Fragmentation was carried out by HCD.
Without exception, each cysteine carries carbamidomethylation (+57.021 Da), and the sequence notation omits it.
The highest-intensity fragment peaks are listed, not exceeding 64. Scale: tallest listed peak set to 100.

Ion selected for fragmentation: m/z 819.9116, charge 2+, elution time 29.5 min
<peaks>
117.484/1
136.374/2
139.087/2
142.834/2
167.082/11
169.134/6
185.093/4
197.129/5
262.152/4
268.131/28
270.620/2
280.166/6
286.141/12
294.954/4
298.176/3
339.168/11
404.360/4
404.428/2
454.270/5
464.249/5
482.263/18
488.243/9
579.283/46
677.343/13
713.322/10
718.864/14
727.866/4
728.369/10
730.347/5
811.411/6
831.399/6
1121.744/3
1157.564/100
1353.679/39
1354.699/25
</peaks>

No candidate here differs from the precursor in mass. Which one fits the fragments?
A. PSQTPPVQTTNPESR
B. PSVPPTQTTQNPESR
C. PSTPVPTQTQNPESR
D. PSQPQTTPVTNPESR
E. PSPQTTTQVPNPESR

C, i.e. PSTPVPTQTQNPESR. Number of matched b and y ions: 4 for A, 6 for B, 12 for C, 4 for D and 4 for E.

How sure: 99%
Fragment assignments: b2-H2O = 167.08, int. PV-CO = 169.13, b2 = 185.09, int. PV = 197.13, y2 = 262.15, b3-H2O = 268.13, int. TPV-H2O = 280.17, b3 = 286.14, int. TPV = 298.18, a5 = 454.27, b5-H2O = 464.25, b5 = 482.26, y4 = 488.24, y10^2 = 579.28, y12^2 = 677.34, y6-NH3 = 713.32, y13-H2O^2 = 718.86, y13^2 = 727.87, y6 = 730.35, y7 = 831.40, y10 = 1157.56, y12 = 1353.68